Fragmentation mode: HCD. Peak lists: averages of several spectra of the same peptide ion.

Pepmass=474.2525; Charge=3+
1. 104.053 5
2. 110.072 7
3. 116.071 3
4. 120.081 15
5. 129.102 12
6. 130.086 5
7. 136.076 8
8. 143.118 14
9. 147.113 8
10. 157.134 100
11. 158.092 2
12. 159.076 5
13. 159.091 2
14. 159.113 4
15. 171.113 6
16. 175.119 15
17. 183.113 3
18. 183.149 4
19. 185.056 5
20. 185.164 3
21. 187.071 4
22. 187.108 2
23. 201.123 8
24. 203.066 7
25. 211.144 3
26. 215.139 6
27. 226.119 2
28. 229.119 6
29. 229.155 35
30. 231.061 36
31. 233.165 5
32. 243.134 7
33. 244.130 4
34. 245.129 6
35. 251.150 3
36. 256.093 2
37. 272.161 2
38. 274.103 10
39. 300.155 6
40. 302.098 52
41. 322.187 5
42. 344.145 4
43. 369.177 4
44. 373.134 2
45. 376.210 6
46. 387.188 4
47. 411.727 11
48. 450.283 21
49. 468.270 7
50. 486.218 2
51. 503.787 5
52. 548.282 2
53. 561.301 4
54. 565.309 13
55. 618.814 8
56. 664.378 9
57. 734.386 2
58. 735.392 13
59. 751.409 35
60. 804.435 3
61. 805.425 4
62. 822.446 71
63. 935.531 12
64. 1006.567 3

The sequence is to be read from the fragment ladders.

The precursor m/z of 474.2525 at charge 3+ translates to a neutral mass of 1419.736 Da.

y ions in order from the C-terminus, measured from water plus a proton (19.018):
y1 175.119: +156.101 = R
y2 322.187: +147.068 = F
y3 450.283: +128.096 = K
y4 565.309: +115.026 = D
y5 664.378: +99.069 = V
y6 751.409: +87.031 = S
y7 822.446: +71.037 = A
y8 935.531: +113.085 = L/I
y9 1006.567: +71.036 = A
Intact peptide (MH+) less the final y ion: 414.18 = an unassigned stretch

From the N-terminus, the b series, with one proton (1.007) as its origin:
b? 300.155: +299.148 = perhaps L/I + W (order unknown)
b? 486.218: +186.063 = perhaps W, or A + D, or E + G (order unknown)

Joining the ladders at b 300.155 and y 1006.567: 115.03 = D

These singly charged ions give only part of the sequence: <gap 299.148>DALASVDKFR. Read L as L or I.

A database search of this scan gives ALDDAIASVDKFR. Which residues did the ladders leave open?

299.148 = ALD (calculated 299.148)
Total: 1419.736 Da calculated, 1419.736 Da from the precursor.

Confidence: 0.99
Labelled peaks: {"120.081": "immonium F", "157.134": "a2", "158.092": "y1-17", "159.076": "internal-AS", "159.113": "internal-SV-28", "175.119": "y1", "187.071": "internal-DA", "187.108": "internal-SV", "201.123": "internal-LD-28", "203.066": "internal-DD-28", "229.119": "internal-LD", "231.061": "internal-DD", "244.130": "internal-DK", "272.161": "a3", "300.155": "b3", "302.098": "internal-DDA", "322.187": "y2", "344.145": "internal-LDD", "376.210": "y6^2", "411.727": "y7^2", "450.283": "y3", "468.270": "y8^2", "486.218": "b5", "503.787": "y9^2", "548.282": "y4-17", "561.301": "y10^2", "565.309": "y4", "618.814": "y11^2", "664.378": "y5", "734.386": "y6-17", "751.409": "y6", "804.435": "y7-18", "805.425": "y7-17", "822.446": "y7", "935.531": "y8", "1006.567": "y9"}